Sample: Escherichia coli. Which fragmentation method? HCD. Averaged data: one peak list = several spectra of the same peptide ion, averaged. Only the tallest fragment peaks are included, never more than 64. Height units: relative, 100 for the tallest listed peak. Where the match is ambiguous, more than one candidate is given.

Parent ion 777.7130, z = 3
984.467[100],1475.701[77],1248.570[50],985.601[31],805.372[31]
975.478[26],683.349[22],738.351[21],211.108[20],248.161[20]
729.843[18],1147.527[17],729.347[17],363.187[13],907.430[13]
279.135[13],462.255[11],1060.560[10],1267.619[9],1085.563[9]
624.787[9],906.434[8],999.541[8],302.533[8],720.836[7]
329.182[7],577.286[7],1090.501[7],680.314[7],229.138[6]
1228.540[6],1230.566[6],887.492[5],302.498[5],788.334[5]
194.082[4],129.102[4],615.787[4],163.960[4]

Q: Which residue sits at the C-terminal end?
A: K, lysine.

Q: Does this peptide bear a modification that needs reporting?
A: Yes, it is modified: carbamidomethylation on C1.

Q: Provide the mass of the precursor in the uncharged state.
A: 2330.117 Da, found by subtracting 1.00728 from the m/z and multiplying the difference by 3.

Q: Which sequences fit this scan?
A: C(cam)PDINKKVQTGDGINNDVDTK - 99%

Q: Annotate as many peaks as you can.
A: 248.161 = y2+, 363.187 = y3+, 462.255 = y4+, 577.286 = y5+, 805.372 = y7+, 975.478 = y9+, 1090.501 = y10+, 1147.527 = y11+, 1248.570 = y12+, 624.787 = y12++, 1475.701 = y14+, 738.351 = y14++, 129.102 = y1-H2O+, 788.334 = y7-NH3+, 1230.566 = y12-H2O+, 615.787 = y12-H2O++, 680.314 = y13-NH3++, 729.347 = y14-H2O++, 729.843 = y14-NH3++, 329.182 = int. VQT

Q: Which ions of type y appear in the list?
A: y2, y3, y4, y5, y7, y9, y10, y11, y12 and y14.

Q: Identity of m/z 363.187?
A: You are looking at y3+ at m/z 363.187, which corresponds to the last 3 residues (DTK), charge 1+.

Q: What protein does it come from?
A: Uncharacterized protein YbgS (ybgS, P0AAV6), residues 100 to 120.